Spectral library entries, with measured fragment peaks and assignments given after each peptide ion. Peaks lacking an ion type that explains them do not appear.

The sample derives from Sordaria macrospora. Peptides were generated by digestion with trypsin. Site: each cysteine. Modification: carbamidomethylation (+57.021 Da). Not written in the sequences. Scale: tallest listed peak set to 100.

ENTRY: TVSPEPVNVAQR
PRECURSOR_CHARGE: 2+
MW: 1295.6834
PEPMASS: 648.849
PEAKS
101.070, 3 "imm(Q)"; 102.055, 6 "imm(E)"; 143.118, 2 "int VA-CO"; 157.097, 8 "int SP-CO"; 167.081, 1 "int SP-H2O"; 169.097, 3 "int VS-H2O";
169.134, 4 "int PV-CO"; 171.112, 2 "int VA"; 173.128, 37 "a2"; 175.119, 5 "y1"; 185.092, 12 "int SP"; 187.108, 1 "int VS";
197.128, 5 "int PV"; 199.108, 13 "int PE-CO"; 201.123, 23 "b2"; 227.102, 21 "int PE"; 270.145, 1 "b3-H2O"; 288.155, 10 "b3";
296.124, 4 "int SPE-H2O"; 303.178, 2 "y2"; 311.171, 2 "int PVN"; 314.134, 13 "int SPE"; 374.214, 9 "y3"; 392.227, 23 "y7^2";
473.282, 4 "y4"; 505.275, 13 "y9^2"; 548.791, 12 "y10^2"; 587.326, 14 "y5"; 686.396, 6 "y6"; 783.447, 100 "y7";
912.496, 13 "y8"; 1009.541, 38 "y9"; 1096.574, 22 "y10"
P(correct): 99%

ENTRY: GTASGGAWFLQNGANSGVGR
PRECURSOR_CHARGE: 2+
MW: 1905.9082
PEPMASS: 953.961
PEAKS
159.076, 8 "b2"; 159.092, 13 "imm(W)"; 175.119, 8 "y1"; 212.103, 10 "b3-H2O"; 232.140, 38 "y2"; 299.134, 9 "b4-H2O";
331.207, 6 "y3"; 334.155, 7 "int WF"; 388.230, 18 "y4"; 413.177, 13 "b6-H2O"; 475.263, 20 "y5"; 484.215, 46 "b7-H2O";
502.228, 12 "b7"; 589.308, 26 "y6"; 660.336, 19 "y7"; 670.293, 25 "b8-H2O"; 688.304, 13 "b8"; 717.363, 58 "y8";
814.379, 9 "y9-NH3"; 817.361, 14 "b9-H2O"; 831.406, 86 "y9"; 835.381, 7 "b9"; 941.449, 6 "y10-H2O"; 942.441, 31 "y10-NH3";
959.463, 100 "y10"; 1055.522, 16 "y11-NH3"; 1072.549, 75 "y11"; 1202.587, 21 "y12-NH3"; 1219.618, 67 "y12"; 1388.671, 9 "y13-NH3";
1405.693, 65 "y13"; 1406.696, 83 "y13+i"
P(correct): 99%

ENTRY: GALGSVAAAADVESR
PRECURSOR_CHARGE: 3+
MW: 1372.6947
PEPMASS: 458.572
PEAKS
115.087, 14 "int AA-CO"; 129.066, 16 "b2"; 143.082, 19 "int AA"; 158.092, 3 "y1-NH3"; 159.077, 3 "int AD-CO"; 159.112, 5 "int SV-CO";
171.112, 7 "int LG"; 175.119, 15 "y1"; 187.071, 6 "int AD"; 187.108, 17 "int SV"; 214.118, 5 "int AAA"; 215.102, 5 "int DV";
240.133, 8 "int LGS-H2O"; 242.151, 8 "b3"; 258.109, 7 "int AAD"; 258.145, 7 "int LGS"; 262.151, 54 "y2"; 299.172, 3 "b4";
313.187, 3 "int VAAA"; 315.165, 6 "int GSVA"; 368.193, 13 "b5-H2O"; 373.183, 6 "y3-H2O"; 374.168, 3 "y3-NH3"; 386.203, 5 "b5";
391.193, 49 "y3"; 467.261, 7 "b6-H2O"; 485.272, 3 "b6"; 490.262, 74 "y4"; 538.298, 14 "b7-H2O"; 556.309, 8 "b7";
588.264, 3 "y5-NH3"; 605.289, 100 "y5"; 609.335, 14 "b8-H2O"; 627.342, 7 "b8"; 676.327, 79 "y6"; 680.368, 6 "b9-H2O";
747.364, 49 "y7"; 818.402, 45 "y8"; 889.442, 35 "y9"
P(correct): 99%

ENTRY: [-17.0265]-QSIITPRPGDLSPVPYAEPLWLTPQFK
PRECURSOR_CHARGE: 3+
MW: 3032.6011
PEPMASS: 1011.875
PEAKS
215.138, 3 "int IT"; 226.118, 5 "int PQ"; 233.128, 24 "int PY-CO"; 261.123, 22 "int PY"; 294.180, 6 "y2"; 332.160, 22 "int PYA";
373.185, 4 "int PQF"; 425.238, 7 "b4"; 461.203, 31 "int PYAE"; 501.280, 2 "y4-H2O"; 508.274, 5 "b5-H2O"; 510.306, 3 "int PLWL";
519.291, 55 "y4"; 526.285, 11 "b5"; 602.329, 2 "y5-H2O"; 611.351, 5 "int PLWLT"; 620.338, 22 "y5"; 671.337, 4 "int PYAEPL";
733.424, 18 "y6"; 779.433, 7 "b7"; 919.501, 35 "y7"; 1020.539, 5 "a10"; 1032.572, 5 "y8"; 1048.541, 21 "b10";
1111.618, 2 "y9-H2O"; 1129.639, 92 "y9"; 1161.631, 7 "b11"; 1220.666, 5 "a12"; 1230.649, 35 "b12-H2O"; 1240.659, 2 "y10-H2O";
1248.659, 54 "b12"; 1258.697, 10 "y10"; 1329.715, 21 "y11"; 1416.787, 35 "a14"; 1444.775, 100 "b14"; 1589.838, 62 "y13";
1775.914, 2 "b17"; 1876.972, 2 "a18"; 1904.965, 11 "b18"
P(correct): 99%